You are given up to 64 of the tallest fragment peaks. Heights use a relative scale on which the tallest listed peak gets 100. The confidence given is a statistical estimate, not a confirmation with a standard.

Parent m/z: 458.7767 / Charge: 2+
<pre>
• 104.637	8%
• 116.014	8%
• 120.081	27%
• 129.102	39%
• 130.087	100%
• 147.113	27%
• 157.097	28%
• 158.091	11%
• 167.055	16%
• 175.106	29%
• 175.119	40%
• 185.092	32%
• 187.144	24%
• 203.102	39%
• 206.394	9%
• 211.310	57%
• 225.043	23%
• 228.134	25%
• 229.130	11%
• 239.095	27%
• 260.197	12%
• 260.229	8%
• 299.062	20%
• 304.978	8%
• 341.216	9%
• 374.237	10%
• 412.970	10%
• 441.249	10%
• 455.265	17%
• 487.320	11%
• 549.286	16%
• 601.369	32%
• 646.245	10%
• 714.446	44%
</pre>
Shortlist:
1. TTLNINIK [high]
Mods: none; Elemental formula: C40H73N11O13; Monoisotopic mass: 915.5389 Da; Intensity explained: 51%; Backbone bonds with an ion: 6 of 7; Source protein: Oligopeptide-binding protein OppA (oppA, P24141); Organism: Bacillus subtilis; Stretches of unproven order: none
Marked peaks: y1-H2O 129.102, y1-NH3 130.087, y1 147.113, a2 175.106, b2-H2O 185.092, b2 203.102, internal LN 228.134, y2 260.197, internal LNI 341.216, y3 374.237, y4 487.320, y5 601.369, y6 714.446

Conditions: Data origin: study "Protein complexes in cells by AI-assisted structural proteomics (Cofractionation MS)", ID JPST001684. This one is from Bacillus subtilis subsp. subtilis str. 168. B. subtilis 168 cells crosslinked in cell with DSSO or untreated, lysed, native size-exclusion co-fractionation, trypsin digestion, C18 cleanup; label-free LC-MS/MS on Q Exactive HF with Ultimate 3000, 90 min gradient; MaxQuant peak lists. Sample conditions: strain: 168. Digest: trypsin.